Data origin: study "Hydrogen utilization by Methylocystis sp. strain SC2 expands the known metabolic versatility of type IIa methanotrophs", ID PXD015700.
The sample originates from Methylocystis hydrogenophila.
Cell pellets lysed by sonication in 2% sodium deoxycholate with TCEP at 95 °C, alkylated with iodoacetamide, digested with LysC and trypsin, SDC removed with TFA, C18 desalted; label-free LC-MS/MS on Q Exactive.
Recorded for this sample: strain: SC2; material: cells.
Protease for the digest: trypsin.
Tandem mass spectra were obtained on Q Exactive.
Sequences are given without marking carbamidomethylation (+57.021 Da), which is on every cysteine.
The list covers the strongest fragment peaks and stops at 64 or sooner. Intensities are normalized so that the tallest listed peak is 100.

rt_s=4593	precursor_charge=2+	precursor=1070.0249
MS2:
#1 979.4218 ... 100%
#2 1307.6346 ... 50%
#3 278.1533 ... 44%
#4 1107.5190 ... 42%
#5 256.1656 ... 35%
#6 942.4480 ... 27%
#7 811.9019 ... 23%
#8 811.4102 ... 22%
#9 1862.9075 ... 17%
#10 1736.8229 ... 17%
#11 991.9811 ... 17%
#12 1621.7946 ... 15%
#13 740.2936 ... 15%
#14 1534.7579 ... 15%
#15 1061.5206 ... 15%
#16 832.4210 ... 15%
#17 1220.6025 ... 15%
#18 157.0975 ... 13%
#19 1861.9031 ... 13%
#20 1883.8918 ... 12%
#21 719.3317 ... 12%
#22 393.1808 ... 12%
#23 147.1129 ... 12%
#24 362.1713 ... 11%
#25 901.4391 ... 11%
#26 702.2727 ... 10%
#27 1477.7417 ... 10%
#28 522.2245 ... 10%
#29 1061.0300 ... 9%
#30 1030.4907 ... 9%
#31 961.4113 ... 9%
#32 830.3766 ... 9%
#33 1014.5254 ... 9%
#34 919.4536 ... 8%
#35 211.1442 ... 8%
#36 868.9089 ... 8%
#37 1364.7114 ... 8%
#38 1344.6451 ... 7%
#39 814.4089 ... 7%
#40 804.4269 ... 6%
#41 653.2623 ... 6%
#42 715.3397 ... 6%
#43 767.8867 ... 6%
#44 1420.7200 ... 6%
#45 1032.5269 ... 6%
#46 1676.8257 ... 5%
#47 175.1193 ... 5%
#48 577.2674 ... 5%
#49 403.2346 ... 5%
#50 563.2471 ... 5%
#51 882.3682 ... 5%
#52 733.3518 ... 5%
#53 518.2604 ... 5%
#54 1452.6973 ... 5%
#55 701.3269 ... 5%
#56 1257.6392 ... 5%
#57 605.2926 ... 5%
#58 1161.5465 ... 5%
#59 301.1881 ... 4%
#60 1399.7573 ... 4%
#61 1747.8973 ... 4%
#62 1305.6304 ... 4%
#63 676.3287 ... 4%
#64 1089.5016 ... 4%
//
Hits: {"GVVFDSGGISIKPAASMEDMK": "99%"}
Mods: none | Chemical formula: C92H151N23O31S2 | Matched intensity: 80% | Protein: Probable cytosol aminopeptidase (pepA, A0ABX6EDY8) | Position in protein: 283-303 | Observed mass: 2138.035 Da
Peaks accounted for: {"y1": 147.1129, "y2": 278.1533, "y3": 393.1808, "y4": 522.2245, "y5": 653.2623, "y6": 740.2936, "y8": 882.3682, "y9": 979.4218, "y10": 1107.5190, "y11": 1220.6025, "y12": 1307.6346, "y13": 1420.7200, "y14": 1477.7417, "y15": 1534.7579, "y15++": 767.8867, "y16": 1621.7946, "y17": 1736.8229, "y17++": 868.9089, "y18": 1883.8918, "y18++": 942.4480, "y19++": 991.9811, "b2": 157.0975, "b3": 256.1656, "b4": 403.2346, "b5": 518.2604, "b6": 605.2926, "b8": 719.3317, "b9": 832.4210, "b10": 919.4536, "b15": 1399.7573, "b19": 1861.9031, "y9-H2O": 961.4113, "y10-H2O": 1089.5016, "b8-H2O": 701.3269, "b9-H2O": 814.4089, "b10-H2O": 901.4391, "b11-H2O": 1014.5254, "a9": 804.4269, "parent-H2O++": 1061.0300, "parent-NH3++": 1061.5206, "int(VFD)": 362.1713, "b19 13C": 1862.9075}